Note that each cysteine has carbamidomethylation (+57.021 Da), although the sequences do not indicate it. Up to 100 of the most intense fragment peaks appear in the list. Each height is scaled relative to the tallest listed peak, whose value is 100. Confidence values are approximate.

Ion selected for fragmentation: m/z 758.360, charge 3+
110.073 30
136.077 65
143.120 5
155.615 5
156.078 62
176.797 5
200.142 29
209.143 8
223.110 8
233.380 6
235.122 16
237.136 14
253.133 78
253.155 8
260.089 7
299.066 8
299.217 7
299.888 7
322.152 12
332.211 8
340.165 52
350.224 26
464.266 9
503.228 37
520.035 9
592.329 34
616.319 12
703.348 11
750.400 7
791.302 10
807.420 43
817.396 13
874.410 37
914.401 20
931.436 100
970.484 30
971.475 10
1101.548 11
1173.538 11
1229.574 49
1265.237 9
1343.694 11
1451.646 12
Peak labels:
156.078  y1 +H
253.133  y2 +P
340.165  y3 +S
503.228  y4 +Y
616.319  y5 +L
703.348  y6 +S
817.396  y7 +N
874.410  y8 +G
931.436  y9 +G
1101.548  y11 +GL
237.136  b2 +HV
350.224  b3 +I
464.266  b4 +N
592.329  b5 +Q
750.400  b7 +TG
807.420  b8 +G
970.484  b9 +Y
1229.574  b12 +SDG
235.122  y2-H2O
322.152  y3-H2O
914.401  y9-NH3
332.211  b3-H2O
209.143  a2
260.089  int(SDG)
110.073  immonium H
136.077  immonium Y
Candidate: HVINQTGGYSDGLGGNSLYSPH, probability 99%
Modifications: none
Elemental formula: C98H145N29O34
Bond coverage: 18 of 21
Protein match: Pre-B-cell leukemia transcription factor 3 (PBX3, P40426)
Neutral mass: 2272.058 Da
Residues the ladder does not order: H1-V2, T6-G7, S10-D11

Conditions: The sample was prepared from Homo sapiens. MS/MS fragmentation: HCD.